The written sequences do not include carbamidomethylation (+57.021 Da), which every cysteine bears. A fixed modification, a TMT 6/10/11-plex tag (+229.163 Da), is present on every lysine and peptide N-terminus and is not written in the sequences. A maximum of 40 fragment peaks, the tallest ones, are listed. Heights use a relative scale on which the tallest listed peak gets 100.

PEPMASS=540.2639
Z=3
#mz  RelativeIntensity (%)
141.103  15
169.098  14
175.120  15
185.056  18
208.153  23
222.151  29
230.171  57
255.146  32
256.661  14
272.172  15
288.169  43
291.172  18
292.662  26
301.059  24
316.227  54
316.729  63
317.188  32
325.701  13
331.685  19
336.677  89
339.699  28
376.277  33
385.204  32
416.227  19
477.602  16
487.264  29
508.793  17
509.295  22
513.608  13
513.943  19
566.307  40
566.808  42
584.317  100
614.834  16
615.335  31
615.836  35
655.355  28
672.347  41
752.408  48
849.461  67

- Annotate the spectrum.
  y1 175.120 | y2 272.172 | y4 416.227 | y5 487.264 | y6 584.317 | y6++ 292.662 | y7 655.355 | y8 752.408 | y9 849.461 | b2++ 222.151 | y2-NH3 255.146 | y6-H2O 566.307 | b4-H3PO4 672.347 | b4-H3PO4++ 336.677 | b5-H3PO4++ 385.204 | int(PA-CO) 141.103 | int(PA) 169.098 | tag ion 230.171

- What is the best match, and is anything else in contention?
  RGCS[Phospho]PPAPAGSPR - 99%

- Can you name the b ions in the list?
  b2.